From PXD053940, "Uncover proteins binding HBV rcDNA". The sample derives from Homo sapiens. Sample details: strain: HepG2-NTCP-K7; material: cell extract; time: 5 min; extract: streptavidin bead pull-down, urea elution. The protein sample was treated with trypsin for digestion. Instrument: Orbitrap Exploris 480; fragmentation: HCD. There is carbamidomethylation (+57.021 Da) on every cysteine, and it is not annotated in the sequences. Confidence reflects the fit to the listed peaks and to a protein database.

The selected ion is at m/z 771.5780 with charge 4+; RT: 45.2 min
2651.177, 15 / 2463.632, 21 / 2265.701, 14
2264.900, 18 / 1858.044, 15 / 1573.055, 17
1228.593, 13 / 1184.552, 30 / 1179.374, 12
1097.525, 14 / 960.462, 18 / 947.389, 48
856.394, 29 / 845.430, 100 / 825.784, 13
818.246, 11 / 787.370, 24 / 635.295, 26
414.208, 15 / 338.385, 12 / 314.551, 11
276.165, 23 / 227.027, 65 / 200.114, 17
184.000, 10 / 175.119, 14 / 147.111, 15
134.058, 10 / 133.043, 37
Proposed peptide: LYHTTGNCINGDDCMFSHDPLTEETR
Confidence: highly likely
Modifications: only the fixed ones
Monoisotopic mass: 3082.2855 Da
Intensity explained: 52%
Protein match: Zinc finger CCCH domain-containing protein 4 (ZC3H4, Q9UPT8)
Residues: 450-475
Organism: Homo sapiens
Precursor neutral mass: 3082.283 Da
Assignments: {"175.119": "y1", "276.165": "y2", "635.295": "y5", "845.430": "y7", "960.462": "y8", "1097.525": "y9", "1184.552": "y10", "414.208": "b3", "787.370": "b7", "947.389": "b8", "133.043": "immonium C(cam)"}